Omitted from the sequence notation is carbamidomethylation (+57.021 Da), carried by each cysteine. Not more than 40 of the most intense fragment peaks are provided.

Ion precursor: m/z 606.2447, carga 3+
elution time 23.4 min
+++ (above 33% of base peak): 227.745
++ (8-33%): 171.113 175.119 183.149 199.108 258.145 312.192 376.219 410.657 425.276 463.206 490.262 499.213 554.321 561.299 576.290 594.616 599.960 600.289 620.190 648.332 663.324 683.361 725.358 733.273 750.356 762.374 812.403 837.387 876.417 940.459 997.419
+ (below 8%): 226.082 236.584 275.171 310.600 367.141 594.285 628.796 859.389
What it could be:
  CQNCGLSCSSSLCQR (almost certain)
Calculated monoisotopic mass: 1815.7121 Da
Bonds covered: 9 of 14
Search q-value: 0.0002
Precursor neutral mass: 1815.712 Da
Order taken from the database: C1-G5, C13-Q14
Peak annotations: 175.12: y1, 463.21: y3, 576.29: y4, 663.32: y5, 750.36: y6, 837.39: y7, 997.42: y8, 499.21: y8^2, 620.19: b5, 733.27: b6, 258.15: internal-GLS
Looks chimeric with: TPIIEEEQNNSANTQK, 3+, precursor 605.96. Ions: 199.11: b2, 275.17: y2, 312.19: b3, 376.22: y3, 425.28: b4, 490.26: y4, 554.32: b5, 561.30: y5, 648.33: y6, 683.36: b6, 762.37: y7, 812.40: b7, 876.42: y8, 940.46: b8

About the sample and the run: Protease used: trypsin. Fragmentation mode: HCD.